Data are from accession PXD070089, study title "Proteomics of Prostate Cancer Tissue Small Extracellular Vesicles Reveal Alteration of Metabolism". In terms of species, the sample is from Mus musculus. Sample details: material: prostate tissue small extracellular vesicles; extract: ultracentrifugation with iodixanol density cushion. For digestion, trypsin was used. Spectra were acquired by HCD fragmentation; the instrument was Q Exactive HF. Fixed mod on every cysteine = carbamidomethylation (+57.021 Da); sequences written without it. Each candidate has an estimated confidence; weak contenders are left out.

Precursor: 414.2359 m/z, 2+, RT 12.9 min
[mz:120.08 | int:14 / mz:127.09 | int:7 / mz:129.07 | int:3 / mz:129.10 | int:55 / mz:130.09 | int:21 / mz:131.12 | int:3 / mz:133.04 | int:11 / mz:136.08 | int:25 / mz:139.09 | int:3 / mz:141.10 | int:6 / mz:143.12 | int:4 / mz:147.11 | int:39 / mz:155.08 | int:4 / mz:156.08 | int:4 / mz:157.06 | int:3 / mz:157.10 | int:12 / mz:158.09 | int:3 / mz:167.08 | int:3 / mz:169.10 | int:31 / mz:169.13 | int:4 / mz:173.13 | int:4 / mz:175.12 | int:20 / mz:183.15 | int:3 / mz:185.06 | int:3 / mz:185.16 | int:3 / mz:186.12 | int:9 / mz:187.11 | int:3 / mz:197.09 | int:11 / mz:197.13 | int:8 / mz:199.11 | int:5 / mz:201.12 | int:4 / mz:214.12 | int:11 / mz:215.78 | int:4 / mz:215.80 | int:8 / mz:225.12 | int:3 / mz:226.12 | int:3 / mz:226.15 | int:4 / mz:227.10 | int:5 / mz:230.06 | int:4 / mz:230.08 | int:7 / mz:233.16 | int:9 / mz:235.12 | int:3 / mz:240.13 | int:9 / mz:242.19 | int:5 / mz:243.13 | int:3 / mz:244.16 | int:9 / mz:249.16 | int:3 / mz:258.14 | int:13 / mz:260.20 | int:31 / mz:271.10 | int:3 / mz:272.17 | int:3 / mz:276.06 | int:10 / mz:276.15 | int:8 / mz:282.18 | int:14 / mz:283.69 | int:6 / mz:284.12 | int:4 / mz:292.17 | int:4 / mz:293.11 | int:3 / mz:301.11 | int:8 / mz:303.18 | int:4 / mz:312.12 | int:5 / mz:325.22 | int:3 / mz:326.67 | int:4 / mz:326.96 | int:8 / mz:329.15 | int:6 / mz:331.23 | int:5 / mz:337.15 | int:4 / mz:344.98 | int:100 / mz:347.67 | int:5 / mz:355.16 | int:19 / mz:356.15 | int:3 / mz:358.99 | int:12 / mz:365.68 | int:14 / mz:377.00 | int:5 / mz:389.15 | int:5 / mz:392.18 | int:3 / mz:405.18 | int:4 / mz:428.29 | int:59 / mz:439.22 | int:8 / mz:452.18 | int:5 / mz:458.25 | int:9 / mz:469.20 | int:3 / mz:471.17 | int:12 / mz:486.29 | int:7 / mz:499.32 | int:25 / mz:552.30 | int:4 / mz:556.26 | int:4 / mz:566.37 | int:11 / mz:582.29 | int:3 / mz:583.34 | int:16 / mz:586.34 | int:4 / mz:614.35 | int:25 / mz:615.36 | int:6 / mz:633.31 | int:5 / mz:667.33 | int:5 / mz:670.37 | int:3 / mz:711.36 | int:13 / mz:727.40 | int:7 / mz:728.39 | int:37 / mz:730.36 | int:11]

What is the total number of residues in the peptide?
8 amino acid residues.

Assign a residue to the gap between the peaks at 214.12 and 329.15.
The residue matching the gap of 115.03 is aspartate (D), residue mass 115.03.

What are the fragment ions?
147.11 is y1+; 260.20 is y2+; 331.23 is y3+; 428.29 is y4+; 499.32 is y5+; 614.35 is y6+; 728.39 is y7+; 214.12 is b2+; 329.15 is b3+; 129.10 is y1-H2O+; 130.09 is y1-NH3+; 242.19 is y2-H2O+; 711.36 is y7-NH3+; 197.09 is b2-NH3+; 312.12 is b3-NH3+; 186.12 is a2+; 240.13 is int APA; 282.18 is int PAL; 284.12 is int DAP; 301.11 is int NDA; 355.16 is int DAPA

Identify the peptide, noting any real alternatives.
VNDAPALK (very high, 99%)

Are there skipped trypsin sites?
There are none.